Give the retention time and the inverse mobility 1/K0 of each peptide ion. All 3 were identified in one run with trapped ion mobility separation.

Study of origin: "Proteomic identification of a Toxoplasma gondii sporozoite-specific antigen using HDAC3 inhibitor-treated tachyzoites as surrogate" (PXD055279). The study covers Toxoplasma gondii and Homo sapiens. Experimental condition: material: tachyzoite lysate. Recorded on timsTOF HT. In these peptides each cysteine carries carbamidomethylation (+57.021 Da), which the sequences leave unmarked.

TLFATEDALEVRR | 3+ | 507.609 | 9.9 min | 0.790
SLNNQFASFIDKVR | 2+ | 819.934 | 13.8 min | 1.091
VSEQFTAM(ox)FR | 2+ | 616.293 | 8.6 min | 0.932